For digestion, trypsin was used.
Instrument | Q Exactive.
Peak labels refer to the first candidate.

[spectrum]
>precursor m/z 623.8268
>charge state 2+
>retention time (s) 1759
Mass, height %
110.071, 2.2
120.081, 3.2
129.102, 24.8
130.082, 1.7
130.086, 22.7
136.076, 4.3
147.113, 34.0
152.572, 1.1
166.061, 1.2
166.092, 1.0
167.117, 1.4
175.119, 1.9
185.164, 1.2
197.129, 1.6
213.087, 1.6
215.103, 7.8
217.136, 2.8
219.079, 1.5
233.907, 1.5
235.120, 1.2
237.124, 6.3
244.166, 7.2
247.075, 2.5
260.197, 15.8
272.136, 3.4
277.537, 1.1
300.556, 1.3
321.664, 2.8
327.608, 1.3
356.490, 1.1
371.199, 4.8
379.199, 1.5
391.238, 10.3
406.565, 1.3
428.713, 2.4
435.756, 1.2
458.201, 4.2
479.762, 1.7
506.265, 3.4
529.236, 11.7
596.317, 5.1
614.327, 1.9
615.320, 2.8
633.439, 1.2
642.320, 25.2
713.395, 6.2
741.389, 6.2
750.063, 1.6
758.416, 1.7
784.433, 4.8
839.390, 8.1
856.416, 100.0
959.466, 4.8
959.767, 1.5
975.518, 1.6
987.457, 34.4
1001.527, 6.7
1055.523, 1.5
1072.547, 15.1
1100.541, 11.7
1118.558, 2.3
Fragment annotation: 147.113 [y1], 260.197 [y2], 391.238 [y3], 506.265 [y4], 975.518 [y9], 272.136 [b2], 458.201 [b4], 529.236 [b5], 642.320 [b6], 321.664 [b6^2], 741.389 [b7], 371.199 [b7^2], 856.416 [b8], 428.713 [b8^2], 987.457 [b9], 1100.541 [b10], 129.102 [y1-H2O], 130.086 [y1-NH3], 839.390 [b8-NH3], 614.327 [a6], 713.395 [a7], 959.466 [a9], 1072.547 [a10], 615.320 [precursor-NH3^2], 215.103 [VD internal], 219.079 [DM-CO internal], 247.075 [DM internal]
ID: RDGEALVDMLK
Match probability: 0.99
Mods: none; Elemental formula: C52H91N15O18S; Error: +0.3 ppm; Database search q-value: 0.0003; Stretches of unproven order: R1-D2, G3-E4